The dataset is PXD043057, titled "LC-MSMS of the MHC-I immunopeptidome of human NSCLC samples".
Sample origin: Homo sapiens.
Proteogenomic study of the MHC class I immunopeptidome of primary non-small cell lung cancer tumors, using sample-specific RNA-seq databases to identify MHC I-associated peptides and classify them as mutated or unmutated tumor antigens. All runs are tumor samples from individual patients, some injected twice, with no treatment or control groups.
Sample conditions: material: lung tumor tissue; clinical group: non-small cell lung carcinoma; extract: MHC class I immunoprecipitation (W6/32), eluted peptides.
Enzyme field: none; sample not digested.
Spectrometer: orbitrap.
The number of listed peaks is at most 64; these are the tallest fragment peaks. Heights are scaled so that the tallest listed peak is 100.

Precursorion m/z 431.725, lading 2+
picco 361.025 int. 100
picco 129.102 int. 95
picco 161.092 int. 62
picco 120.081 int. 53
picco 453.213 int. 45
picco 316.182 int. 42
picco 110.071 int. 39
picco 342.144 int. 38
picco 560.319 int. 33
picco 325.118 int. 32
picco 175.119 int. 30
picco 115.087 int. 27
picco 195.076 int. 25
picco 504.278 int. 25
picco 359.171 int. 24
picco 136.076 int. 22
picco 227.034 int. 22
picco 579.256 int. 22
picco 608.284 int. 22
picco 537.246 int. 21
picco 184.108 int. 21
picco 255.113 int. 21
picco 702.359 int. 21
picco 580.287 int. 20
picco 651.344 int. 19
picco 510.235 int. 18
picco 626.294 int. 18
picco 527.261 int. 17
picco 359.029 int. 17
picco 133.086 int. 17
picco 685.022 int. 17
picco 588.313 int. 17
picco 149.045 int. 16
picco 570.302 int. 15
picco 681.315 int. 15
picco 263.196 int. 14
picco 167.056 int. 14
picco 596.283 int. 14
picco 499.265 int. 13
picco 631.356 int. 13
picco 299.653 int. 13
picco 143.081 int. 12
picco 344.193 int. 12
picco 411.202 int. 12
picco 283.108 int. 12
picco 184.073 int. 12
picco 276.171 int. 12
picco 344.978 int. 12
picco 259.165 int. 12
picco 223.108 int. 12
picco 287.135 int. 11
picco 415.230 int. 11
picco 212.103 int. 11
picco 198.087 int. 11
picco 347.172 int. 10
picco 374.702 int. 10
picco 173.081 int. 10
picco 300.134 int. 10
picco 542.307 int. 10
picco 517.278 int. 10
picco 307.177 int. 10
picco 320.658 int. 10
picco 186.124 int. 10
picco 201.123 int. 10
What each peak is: 161.092 = y2, 504.278 = y6, 651.344 = y7, 374.702 = y8²⁺, 212.103 = b2, 359.171 = b3, 702.359 = b7, 143.081 = y2-H2O, 195.076 = b2-NH3, 342.144 = b3-NH3, 527.261 = b5-NH3, 184.108 = a2, 287.135 = int GSAA, 344.193 = int KGSA, 517.278 = int PFKGS, 588.313 = int PFKGSA, 120.081 = imm F
First choice: NPFKGSAAA
Probability correct: 95%
Modifications: none
Elemental formula: C38H59N11O12
Intensity explained: 28%
Bond coverage: 4 of 8
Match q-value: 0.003
Residues the ladder does not order: K4-A7